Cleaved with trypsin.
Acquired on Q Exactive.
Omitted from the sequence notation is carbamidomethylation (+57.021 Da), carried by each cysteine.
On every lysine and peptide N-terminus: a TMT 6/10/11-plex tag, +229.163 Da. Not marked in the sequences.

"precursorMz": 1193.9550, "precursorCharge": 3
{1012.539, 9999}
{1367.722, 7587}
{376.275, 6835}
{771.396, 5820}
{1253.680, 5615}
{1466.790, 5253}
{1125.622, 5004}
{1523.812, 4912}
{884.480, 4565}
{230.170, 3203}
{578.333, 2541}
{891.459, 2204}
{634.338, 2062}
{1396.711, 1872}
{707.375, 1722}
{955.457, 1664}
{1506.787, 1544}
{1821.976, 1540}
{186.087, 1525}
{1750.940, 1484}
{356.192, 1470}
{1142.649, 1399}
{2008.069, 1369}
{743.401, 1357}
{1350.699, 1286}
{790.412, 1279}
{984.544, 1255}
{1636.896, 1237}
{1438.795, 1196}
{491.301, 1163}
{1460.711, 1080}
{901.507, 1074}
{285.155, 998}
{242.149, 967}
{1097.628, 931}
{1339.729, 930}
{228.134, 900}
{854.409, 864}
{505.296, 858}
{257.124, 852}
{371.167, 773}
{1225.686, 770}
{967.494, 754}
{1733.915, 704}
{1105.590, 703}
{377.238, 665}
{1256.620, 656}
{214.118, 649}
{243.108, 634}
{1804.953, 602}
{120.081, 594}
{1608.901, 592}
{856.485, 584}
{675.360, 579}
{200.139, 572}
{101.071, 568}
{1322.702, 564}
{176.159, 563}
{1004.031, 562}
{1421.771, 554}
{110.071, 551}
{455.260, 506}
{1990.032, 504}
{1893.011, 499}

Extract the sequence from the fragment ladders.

Since the precursor at m/z 1193.9550 has charge 3+, its neutral mass is 3578.843 Da.

y-ion series, C-terminus onward, starting at 19.018 (water plus a proton):
y1 376.275: +357.257 = K(+229.16)
y2 491.301: +115.026 = D
y3 578.333: +87.032 = S
y4 707.375: +129.042 = E
y5 854.409: +147.034 = M(+15.99)
y6 955.457: +101.048 = T
y(n) 1256.620: +301.163 = residues not identified by this step
y(n) 1460.711: +204.091 = a gap that could be F + G
MH+ minus the last y ion: 2119.14 = residues not identified by this step

b-ion series, N-terminus onward, starting at 1.007 (a proton):
b1 377.238: +376.231 = F with the terminal +229.16
b2 505.296: +128.058 = Q
b3 634.338: +129.042 = E
b4 771.396: +137.058 = H
b5 884.480: +113.084 = L/I
b6 1012.539: +128.059 = Q
b7 1125.622: +113.083 = L/I
b8 1253.680: +128.058 = Q
b9 1367.722: +114.042 = N
b10 1466.790: +99.068 = V
b11 1523.812: +57.022 = G
b12 1636.896: +113.084 = L/I
b13 1750.940: +114.044 = N
b14 1821.976: +71.036 = A
b15 1893.011: +71.035 = A

Given the precursor mass, the b ion at 1893.011 and the y ion at 1460.711 break bonds that are 227.14 apart: a gap that could be A + R, or L/I + N, or Q + V

Sequence with mass gaps: FQEHLQLQNVGLNAA{227.14}{204.091}{301.163}TM(ox)ESDK. L stands for leucine or isoleucine, which have the same mass.

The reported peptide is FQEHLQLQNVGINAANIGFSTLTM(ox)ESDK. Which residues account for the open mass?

227.14: NI, 227.127 by calculation
204.091: GF, 204.090 by calculation
301.163: STL, 301.164 by calculation
Whole peptide: calculated 3578.844 Da, measured 3578.843.

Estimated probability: 99%
Assignments:
imm(Q): 101.071
imm(H): 110.071
imm(F): 120.081
int NA: 186.087
int IN-28: 200.139
int NV: 214.118
int IN: 228.134
cleaved tag: 230.170
int LQ: 242.149
int QN: 243.108
int NAA: 257.124
int GIN: 285.155
int LQN: 356.192
int NAAN: 371.167
y1: 376.275
b1: 377.238
int LQNV: 455.260
y2: 491.301
b2: 505.296
y3: 578.333
b3: 634.338
b9-18(2+): 675.360
y4: 707.375
a4: 743.401
b4: 771.396
y5-64: 790.412
y5: 854.409
a5: 856.485
b5: 884.480
y6-64: 891.459
y6: 955.457
a6: 984.544
b16(2+): 1004.031
b6: 1012.539
a7: 1097.628
y8-64: 1105.590
b7: 1125.622
a8: 1225.686
b8: 1253.680
y9: 1256.620
a9: 1339.729
b9-17: 1350.699
b9: 1367.722
y24-17(2+): 1396.711
a10: 1438.795
y11: 1460.711
b10: 1466.790
b11-17: 1506.787
b11: 1523.812
a12: 1608.901
b12: 1636.896
b13-17: 1733.915
b13: 1750.940
b14-17: 1804.953
b14: 1821.976
b15: 1893.011
b16-17: 1990.032